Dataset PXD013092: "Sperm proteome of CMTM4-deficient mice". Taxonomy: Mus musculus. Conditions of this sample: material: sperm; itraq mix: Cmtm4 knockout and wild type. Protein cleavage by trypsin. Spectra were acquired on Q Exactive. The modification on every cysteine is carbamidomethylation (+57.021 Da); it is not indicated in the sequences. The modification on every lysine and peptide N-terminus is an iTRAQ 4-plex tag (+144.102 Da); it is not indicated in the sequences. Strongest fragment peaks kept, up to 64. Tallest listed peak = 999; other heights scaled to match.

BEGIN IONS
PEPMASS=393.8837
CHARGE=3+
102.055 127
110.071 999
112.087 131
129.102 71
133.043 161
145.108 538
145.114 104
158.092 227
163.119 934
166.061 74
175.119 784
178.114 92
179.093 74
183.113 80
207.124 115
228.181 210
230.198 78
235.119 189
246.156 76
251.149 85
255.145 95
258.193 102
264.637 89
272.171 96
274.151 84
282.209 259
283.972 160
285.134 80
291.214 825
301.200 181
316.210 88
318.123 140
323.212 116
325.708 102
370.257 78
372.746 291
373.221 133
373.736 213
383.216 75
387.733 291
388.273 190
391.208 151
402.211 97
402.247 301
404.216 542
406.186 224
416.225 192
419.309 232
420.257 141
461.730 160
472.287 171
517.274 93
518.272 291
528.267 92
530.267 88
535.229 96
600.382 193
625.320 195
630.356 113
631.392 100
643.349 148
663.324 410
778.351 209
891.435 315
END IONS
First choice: IDKEACR (very high)
Monoisotopic mass: 1178.6321 Da | Organism: Mus musculus | Order not shown by the fragments: A5-C6
Fragment assignments: 102.055: imm E, 112.087: imm R-NH3, 133.043: imm C(cam), 145.108: tag ion, 158.092: y1-NH3, 175.119: y1, 230.198: a1, 258.193: b1, 318.123: y2-NH3, 323.212: b3++, 373.221: b2, 387.733: b4++, 404.216: y5++, 406.186: y3, 461.730: y6++, 517.274: internal DKE, 535.229: y4